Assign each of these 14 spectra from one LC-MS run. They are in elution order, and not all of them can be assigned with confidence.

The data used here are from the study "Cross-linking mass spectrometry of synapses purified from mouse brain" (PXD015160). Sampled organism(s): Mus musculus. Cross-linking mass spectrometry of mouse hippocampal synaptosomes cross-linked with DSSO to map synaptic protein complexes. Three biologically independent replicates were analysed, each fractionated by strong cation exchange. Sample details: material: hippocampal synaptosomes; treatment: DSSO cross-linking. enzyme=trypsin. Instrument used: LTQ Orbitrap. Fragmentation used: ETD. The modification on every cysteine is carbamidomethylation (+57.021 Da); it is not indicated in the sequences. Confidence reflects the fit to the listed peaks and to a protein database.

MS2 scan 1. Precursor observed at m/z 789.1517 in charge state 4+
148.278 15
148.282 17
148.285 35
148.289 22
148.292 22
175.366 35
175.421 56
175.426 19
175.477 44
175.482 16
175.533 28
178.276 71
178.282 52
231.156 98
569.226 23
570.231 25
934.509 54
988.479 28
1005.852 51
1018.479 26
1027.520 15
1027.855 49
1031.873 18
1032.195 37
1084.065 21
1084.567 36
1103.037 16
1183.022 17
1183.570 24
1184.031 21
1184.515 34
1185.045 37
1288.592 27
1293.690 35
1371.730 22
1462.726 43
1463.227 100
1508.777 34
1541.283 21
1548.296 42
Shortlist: {"GRRPTTPAPTPTTPPQPPDPSKPPPGPM[+15.9949]QH": 0.60}
Precursor neutral mass: 3152.578 Da
Assignments: z5 = 569.226; z9 = 988.479; z28++ = 1462.726; z29+++ +R = 1027.520; c2 +GR = 231.156; c18++ = 934.509; c21++ +DPS = 1084.065; c25++ = 1293.690; c29+++ = 1005.852; z5+H = 570.231; z12+H = 1288.592; z29+++ iso1 = 1027.855; c21++ iso1 = 1084.567; z28++ iso1 = 1463.227

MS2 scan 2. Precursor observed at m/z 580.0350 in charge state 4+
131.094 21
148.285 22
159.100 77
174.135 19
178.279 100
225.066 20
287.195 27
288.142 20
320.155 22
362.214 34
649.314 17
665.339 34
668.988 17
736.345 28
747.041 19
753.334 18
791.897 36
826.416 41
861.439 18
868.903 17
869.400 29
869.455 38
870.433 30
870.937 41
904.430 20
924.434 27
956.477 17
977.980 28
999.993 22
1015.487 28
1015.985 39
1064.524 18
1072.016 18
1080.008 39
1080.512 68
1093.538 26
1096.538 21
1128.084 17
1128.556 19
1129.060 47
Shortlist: {"SSAGSLESNVEGSIISSPHM[+15.9949]RR": 0.60}
Precursor neutral mass: 2316.111 Da
Assignments: z1 +R = 159.100; z14++ = 791.897; z17++ +LES = 956.477; z18++ +S = 999.993; c4 = 320.155; c7 +SLE = 649.314; c8 +S = 736.345; c21++ = 1080.512

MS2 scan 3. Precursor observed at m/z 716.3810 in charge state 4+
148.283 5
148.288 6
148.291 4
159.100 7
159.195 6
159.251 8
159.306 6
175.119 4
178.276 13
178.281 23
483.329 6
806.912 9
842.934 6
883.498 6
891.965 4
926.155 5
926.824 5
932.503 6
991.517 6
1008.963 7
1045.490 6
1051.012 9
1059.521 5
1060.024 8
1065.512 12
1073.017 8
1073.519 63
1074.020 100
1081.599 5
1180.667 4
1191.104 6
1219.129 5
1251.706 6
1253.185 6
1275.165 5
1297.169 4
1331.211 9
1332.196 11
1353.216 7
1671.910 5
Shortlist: {"AIAIPDERTPVASTHSISSATTPDRIR": 0.90}
Monoisotopic mass: 2861.4995 Da
Precursor neutral mass: 2861.495 Da
Order not fixed by the main ion series: A1-P5, D6-R8, T9-P10, S13-S18, S19-I26
Assignments: y1 +R = 175.119; z1 +R = 159.100; z15++ = 806.912; z17++ +VA = 891.965; z22++ = 1191.104; c5 = 483.329; c8 +DER = 883.498; c10 +TP = 1081.599; c11 +V = 1180.667; c12 +A = 1251.706; c18++ = 932.503; c26++ = 1353.216

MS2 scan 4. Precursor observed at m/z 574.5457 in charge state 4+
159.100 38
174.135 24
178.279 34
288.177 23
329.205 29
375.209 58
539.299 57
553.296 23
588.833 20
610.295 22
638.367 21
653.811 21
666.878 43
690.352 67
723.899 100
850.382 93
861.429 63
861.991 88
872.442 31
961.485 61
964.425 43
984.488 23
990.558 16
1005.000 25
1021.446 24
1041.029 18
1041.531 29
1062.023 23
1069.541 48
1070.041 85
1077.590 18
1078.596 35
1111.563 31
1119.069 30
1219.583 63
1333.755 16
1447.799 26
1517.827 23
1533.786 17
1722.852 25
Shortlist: {"RNSTVDCNGVVSLIGPGSHIGR": 0.99}
Monoisotopic mass: 2294.1550 Da
Precursor neutral mass: 2294.154 Da
Order not fixed by the main ion series: T4-V5, L13-G17, S18-H19
Assignments: z1 +R = 159.100; z3 +IG = 329.205; z5 +SH = 553.296; z10 = 990.558; z11 +S = 1077.590; z11++ = 539.299; z12++ +V = 588.833; z13++ +V = 638.367; z14++ +G = 666.878; z15++ +N = 723.899; z17++ +DC = 861.429; z19++ +TV = 961.485; z20++ +S = 1005.000; z21++ +N = 1062.023; c1 +R = 174.135; c2 +N = 288.177; c3 +S = 375.209; c6 +TVD = 690.352; c7 +C = 850.382; c8 +N = 964.425; c9 +G = 1021.446; c11 +VV = 1219.583; c11++ = 610.295; c12++ +S = 653.811; c17++ = 872.442; c19++ +SH = 984.488; c20++ +I = 1041.029; c21++ +G = 1069.541; z11+H = 1078.596; z14+H = 1333.755; z15+H = 1447.799; z17+H = 1722.852; c20++ iso1 = 1041.531; c21++ iso1 = 1070.041

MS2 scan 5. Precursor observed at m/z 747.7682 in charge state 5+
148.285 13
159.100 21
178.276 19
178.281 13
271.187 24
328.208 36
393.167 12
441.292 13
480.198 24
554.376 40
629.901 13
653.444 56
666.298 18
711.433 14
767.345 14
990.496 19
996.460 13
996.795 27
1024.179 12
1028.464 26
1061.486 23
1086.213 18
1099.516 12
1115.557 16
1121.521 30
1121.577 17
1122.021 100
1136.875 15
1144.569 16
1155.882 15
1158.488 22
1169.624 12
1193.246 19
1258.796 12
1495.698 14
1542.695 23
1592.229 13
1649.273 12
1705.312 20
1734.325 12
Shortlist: {"RPGIIVAPVLPGAYQQSHSQGYGYM[+15.9949]HQTSVSSM[+15.9949]R": 0.90}
Monoisotopic mass: 3733.8093 Da
Precursor neutral mass: 3733.805 Da
Order not fixed by the main ion series: R1-P2, A7-A13, Q15-Q27, S29-V30, S32-M33
Assignments: z1 +R = 159.100; z3 +SM[+15.9949] = 393.167; z4 +S = 480.198; z6 +SV = 666.298; z7 +T = 767.345; z28+++ = 1028.464; z29+++ +V = 1061.486; z31+++ +II = 1136.875; z32+++ +G = 1155.882; c2 +RP = 271.187; c3 +G = 328.208; c4 +I = 441.292; c5 +I = 554.376; c6 +V = 653.444; c13 = 1258.796; c13++ = 629.901; c14++ +Y = 711.433; c27+++ = 990.496; c28+++ +T = 1024.179; c30+++ +SV = 1086.213; c33+++ +SSM[+15.9949] = 1193.246

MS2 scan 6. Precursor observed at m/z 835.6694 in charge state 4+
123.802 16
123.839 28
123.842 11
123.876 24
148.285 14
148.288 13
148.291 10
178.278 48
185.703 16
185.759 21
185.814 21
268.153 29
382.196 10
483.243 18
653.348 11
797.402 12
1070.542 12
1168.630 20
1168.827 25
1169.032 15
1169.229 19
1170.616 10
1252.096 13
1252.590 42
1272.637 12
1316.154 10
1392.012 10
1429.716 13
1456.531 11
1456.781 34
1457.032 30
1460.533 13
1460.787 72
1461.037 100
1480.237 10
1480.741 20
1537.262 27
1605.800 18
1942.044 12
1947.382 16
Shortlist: {"DESANNQWAPLNPIRNPIERPGGSGLGTGGHK": 0.60}
Precursor neutral mass: 3338.648 Da
Assignments: z2 +HK = 268.153; z4 +GG = 382.196; z5 +T = 483.243; z7 +LG = 653.348; z9 +SG = 797.402; c23++ = 1272.637; c24++ +S = 1316.154; c27++ +GLG = 1429.716; c28++ +T = 1480.237; c30++ +GG = 1537.262; c31++ +H = 1605.800; c28++ iso1 = 1480.741

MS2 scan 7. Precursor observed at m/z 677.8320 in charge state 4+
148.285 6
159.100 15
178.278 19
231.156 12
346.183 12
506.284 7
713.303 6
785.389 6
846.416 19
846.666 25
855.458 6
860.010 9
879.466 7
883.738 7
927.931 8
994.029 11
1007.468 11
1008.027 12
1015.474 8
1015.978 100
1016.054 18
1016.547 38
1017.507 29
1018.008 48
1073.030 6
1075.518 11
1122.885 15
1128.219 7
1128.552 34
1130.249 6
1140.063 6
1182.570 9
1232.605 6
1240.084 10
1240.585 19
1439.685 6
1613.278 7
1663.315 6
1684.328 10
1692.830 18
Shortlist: {"GRDGYM[+15.9949]GIGLSAQGVNMNRLPGWDK": 0.90}
Monoisotopic mass: 2707.2959 Da
Precursor neutral mass: 2707.299 Da
Order not fixed by the main ion series: G1-R2, G4-M6, G7-S11, A12-N18, R19-W23, D24-K25
Assignments: z7 = 855.458; z14++ = 785.389; z22++ = 1182.570; z23++ +D = 1240.084; c2 +GR = 231.156; c3 +D = 346.183; c6 +GYM[+15.9949] = 713.303; c18++ = 927.931; c23++ = 1232.605; z23++ iso1 = 1240.585

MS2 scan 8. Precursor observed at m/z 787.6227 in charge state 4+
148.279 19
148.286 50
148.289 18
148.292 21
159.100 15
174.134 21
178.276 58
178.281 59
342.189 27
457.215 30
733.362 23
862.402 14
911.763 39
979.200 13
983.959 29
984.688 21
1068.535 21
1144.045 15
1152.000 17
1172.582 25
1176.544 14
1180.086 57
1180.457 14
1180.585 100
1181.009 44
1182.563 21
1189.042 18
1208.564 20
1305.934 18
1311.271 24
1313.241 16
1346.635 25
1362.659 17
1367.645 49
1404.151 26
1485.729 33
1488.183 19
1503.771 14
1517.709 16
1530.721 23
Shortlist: {"RRTIDDEPVEETEIPCEISELYDNPK": 0.60}
Precursor neutral mass: 3146.462 Da
Assignments: z3 +NPK = 342.189; z4 +D = 457.215; z6 +LY = 733.362; z7 +E = 862.402; z25++ = 1488.183; c1 +R = 174.134; c19++ = 1144.045; c20++ +E = 1208.564; c22++ +LY = 1346.635; c23++ +D = 1404.151

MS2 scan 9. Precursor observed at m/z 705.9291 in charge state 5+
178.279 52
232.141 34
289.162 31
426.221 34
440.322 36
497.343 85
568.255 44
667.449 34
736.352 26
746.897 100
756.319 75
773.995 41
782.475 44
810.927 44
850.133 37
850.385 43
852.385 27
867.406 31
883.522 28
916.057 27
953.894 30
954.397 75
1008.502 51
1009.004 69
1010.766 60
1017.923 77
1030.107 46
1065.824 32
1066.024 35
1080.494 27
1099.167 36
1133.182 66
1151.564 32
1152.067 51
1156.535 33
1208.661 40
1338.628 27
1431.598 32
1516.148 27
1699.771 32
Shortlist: {"LVIPGGIDTSTHFHQTFM[+15.9949]NATCVDDFYHGTK": 0.99}
Monoisotopic mass: 3524.6129 Da
Precursor neutral mass: 3524.609 Da
Order not fixed by the main ion series: L1-P4, G6-I7, S10-H12, F13-H14, T16-M18, N19-T21, C22-D24, F26-Y27, T30-K31
Assignments: z2 +TK = 232.141; z3 +G = 289.162; z4 +H = 426.221; z6 +FY = 736.352; z13++ = 756.319; z16++ +TFM[+15.9949] = 953.894; z17++ +Q = 1017.923; z26+++ = 1010.766; c4 = 440.322; c5 +G = 497.343; c7 +GI = 667.449; c8 +D = 782.475; c9 +T = 883.522; c12 +STH = 1208.661; c14++ +FH = 746.897; c15++ +Q = 810.927; c18++ +TFM[+15.9949] = 1008.502; c21++ +NAT = 1151.564; c24++ +CVD = 1338.628; c29+++ = 1099.167; z7+H = 852.385; c18++ iso1 = 1009.004; c21++ iso1 = 1152.067

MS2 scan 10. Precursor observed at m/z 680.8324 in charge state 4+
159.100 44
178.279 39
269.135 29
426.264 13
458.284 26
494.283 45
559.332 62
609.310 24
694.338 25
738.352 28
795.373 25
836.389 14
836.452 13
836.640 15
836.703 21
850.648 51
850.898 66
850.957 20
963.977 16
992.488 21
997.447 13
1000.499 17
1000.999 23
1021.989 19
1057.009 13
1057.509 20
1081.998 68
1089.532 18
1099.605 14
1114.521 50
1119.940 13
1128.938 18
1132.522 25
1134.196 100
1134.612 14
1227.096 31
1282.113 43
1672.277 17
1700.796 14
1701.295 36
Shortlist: {"HNKPDEGFYQCVATVDNLGTIVSR": 0.90}
Monoisotopic mass: 2719.3024 Da
Precursor neutral mass: 2719.300 Da
Order not fixed by the main ion series: H1-N2, K3-P4, F8-G19, I21-S23
Assignments: z1 +R = 159.100; z4 +IVS = 458.284; z5 +T = 559.332; z17++ = 963.977; z18++ +G = 992.488; z19++ +E = 1057.009; z20++ +D = 1114.521; z22++ +KP = 1227.096; c2 +HN = 269.135; c4 +KP = 494.283; c5 +D = 609.310; c6 +E = 738.352; c7 +G = 795.373; c19++ = 1081.998; c20++ +T = 1132.522; c23++ +IVS = 1282.113; z19++ iso1 = 1057.509

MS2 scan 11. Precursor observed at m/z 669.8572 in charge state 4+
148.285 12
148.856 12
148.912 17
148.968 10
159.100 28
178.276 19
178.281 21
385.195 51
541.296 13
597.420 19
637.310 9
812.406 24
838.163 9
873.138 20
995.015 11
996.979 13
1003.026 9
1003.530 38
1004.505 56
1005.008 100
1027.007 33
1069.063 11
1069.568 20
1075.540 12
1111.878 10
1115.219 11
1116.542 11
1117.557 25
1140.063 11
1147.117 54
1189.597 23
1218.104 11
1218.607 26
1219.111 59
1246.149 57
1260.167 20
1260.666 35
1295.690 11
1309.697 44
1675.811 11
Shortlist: {"AVLLNLSTIELYGSNDPYRREPR": 0.60}
Precursor neutral mass: 2675.400 Da
Assignments: z1 +R = 159.100; z3 +EP = 385.195; z4 +R = 541.296; z10++ = 637.310; z18++ = 1075.540; c19++ = 1069.063; c20++ +R = 1147.117; c22++ +EP = 1260.167; c19++ iso1 = 1069.568; c22++ iso1 = 1260.666

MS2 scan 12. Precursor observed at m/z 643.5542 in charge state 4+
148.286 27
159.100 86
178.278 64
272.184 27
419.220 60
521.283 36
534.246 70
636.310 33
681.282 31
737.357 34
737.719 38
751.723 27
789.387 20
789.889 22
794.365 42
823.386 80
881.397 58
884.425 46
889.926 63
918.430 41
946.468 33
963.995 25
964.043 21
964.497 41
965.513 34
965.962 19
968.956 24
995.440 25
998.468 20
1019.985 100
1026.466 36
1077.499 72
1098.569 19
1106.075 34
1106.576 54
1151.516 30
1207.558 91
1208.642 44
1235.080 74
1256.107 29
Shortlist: {"SRPYDTFNLHSLENSLM[+15.9949]DM[+15.9949]IR": 0.99}
Monoisotopic mass: 2570.1894 Da
Precursor neutral mass: 2570.188 Da
Order not fixed by the main ion series: R2-Y4, L9-E13
Assignments: z1 +R = 159.100; z2 +I = 272.184; z3 +M[+15.9949] = 419.220; z4 +D = 534.246; z5 +M[+15.9949] = 681.282; z6 +L = 794.365; z7 +S = 881.397; z8 +N = 995.440; z15++ = 918.430; z16++ +T = 968.956; z17++ +D = 1026.466; z20+++ +RPY = 823.386; c4 = 521.283; c5 +D = 636.310; c6 +T = 737.357; c7 +F = 884.425; c8 +N = 998.468; c13++ = 789.387; c15++ +NS = 889.926; c16++ +L = 946.468; c17++ +M[+15.9949] = 1019.985; c18++ +D = 1077.499; c20++ +M[+15.9949]I = 1207.558; c13++ iso1 = 789.889

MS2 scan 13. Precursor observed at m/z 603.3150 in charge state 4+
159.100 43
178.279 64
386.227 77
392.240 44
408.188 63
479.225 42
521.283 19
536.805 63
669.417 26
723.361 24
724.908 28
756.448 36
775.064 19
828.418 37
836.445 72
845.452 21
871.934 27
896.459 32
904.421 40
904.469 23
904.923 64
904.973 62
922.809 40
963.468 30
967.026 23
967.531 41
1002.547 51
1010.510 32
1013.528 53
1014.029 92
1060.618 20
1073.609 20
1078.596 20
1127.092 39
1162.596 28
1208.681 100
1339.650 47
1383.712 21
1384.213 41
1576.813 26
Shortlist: {"ARFEAMLDLM[+15.9949]QQLQALGHPPK": 0.90, "FENAFLSHVISQHQSLLGNIR": 0.05}
More than one peptide fits the precursor and some of the fragments.
Monoisotopic mass: 2409.2297 Da
Precursor neutral mass: 2409.231 Da
Order not fixed by the main ion series: R2-F3, A5-M6, D8-Q11, Q12-K21
Assignments under the best match: z10++ = 536.805; z18++ = 1010.510; z20+++ +RF = 775.064; c3 +ARF = 392.240; c4 +E = 521.283; c6 +AM = 723.361; c7 +L = 836.445; c11 = 1339.650; z10+H = 1073.609; z14+H = 1576.813

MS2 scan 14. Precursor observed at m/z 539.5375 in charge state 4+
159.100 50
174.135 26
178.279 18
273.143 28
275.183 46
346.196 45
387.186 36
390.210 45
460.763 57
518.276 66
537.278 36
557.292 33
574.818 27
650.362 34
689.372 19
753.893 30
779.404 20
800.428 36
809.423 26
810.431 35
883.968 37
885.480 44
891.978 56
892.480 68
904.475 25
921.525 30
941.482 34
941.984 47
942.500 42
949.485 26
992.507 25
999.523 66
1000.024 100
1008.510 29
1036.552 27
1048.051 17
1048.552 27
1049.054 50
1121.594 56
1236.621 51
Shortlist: {"RTDFLEATGLDLLHLGNNR": 0.99}
Monoisotopic mass: 2154.1182 Da
Precursor neutral mass: 2154.121 Da
Order not fixed by the main ion series: A7-G9, L12-H14, L15-G16
Assignments: z1 +R = 159.100; z2 +N = 273.143; z3 +N = 387.186; z5 +LG = 557.292; z8++ +LLH = 460.763; z9++ +D = 518.276; z10++ +L = 574.818; z13++ +ATG = 689.372; z14++ +E = 753.893; z15++ +L = 810.431; z16++ +F = 883.968; z17++ +D = 941.482; c1 +R = 174.135; c2 +T = 275.183; c3 +D = 390.210; c4 +F = 537.278; c5 +L = 650.362; c6 +E = 779.404; c9 +ATG = 1008.510; c10 +L = 1121.594; c11 +D = 1236.621; c14++ +LLH = 800.428; c16++ +LG = 885.480; c17++ +N = 942.500; c18++ +N = 999.523; z8+H = 921.525; z9+H = 1036.552; z17++ iso1 = 941.984; c18++ iso1 = 1000.024